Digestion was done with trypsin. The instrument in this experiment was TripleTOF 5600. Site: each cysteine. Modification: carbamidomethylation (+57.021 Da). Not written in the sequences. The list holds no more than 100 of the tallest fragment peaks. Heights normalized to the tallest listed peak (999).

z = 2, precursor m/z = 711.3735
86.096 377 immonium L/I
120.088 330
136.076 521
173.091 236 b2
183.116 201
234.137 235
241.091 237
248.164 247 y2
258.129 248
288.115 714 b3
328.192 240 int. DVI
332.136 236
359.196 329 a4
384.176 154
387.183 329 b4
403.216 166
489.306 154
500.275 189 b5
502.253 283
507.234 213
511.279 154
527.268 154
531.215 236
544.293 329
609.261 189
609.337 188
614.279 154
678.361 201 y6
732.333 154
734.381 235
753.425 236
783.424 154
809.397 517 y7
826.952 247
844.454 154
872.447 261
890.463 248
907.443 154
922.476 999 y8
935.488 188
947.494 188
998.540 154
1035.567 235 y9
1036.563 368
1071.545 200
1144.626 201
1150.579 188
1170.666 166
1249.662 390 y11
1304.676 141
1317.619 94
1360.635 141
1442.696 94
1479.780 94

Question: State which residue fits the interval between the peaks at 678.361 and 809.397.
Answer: The match is methionine (M): gap 131.036, residue mass 131.040.

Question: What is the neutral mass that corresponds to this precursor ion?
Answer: By the relation M = (m/z − 1.00728) × 2, M is 1420.732 Da.

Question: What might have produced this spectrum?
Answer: TADVIIMMLDATK [almost certain]